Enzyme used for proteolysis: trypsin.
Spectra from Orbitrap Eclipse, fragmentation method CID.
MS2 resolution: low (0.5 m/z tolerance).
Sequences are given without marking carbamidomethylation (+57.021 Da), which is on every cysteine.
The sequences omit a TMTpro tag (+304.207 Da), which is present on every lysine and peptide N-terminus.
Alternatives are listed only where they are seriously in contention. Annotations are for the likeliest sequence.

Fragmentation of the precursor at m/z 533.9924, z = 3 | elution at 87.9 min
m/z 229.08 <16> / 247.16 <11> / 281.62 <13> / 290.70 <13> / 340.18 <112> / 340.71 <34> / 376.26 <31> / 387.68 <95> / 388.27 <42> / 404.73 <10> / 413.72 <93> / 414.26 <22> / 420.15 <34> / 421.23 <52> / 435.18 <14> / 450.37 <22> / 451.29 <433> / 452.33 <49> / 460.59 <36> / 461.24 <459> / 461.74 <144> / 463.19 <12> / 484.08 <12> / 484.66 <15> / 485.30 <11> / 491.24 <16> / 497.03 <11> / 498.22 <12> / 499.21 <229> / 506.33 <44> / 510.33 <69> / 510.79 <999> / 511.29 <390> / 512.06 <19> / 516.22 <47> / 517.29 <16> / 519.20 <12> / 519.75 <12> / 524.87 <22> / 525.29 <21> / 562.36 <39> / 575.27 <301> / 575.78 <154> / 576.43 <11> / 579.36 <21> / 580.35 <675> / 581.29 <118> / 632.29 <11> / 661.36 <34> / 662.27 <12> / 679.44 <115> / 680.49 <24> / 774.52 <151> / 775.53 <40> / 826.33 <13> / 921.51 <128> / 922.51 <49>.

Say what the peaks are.
451.29 y1, 580.35 y2, 679.44 y3, 340.18 y3++, 413.72 y4++, 774.52 b5, 387.68 b5++, 921.51 b6, 461.24 b6++, 510.79 b7++, 575.27 b8++, 562.36 y2-H2O, 581.29 y2 isotope, 680.49 y3 isotope, 775.53 b5 isotope

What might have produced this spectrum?
- GIADIFVEK (0.99)

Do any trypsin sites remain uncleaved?
The peptide contains none.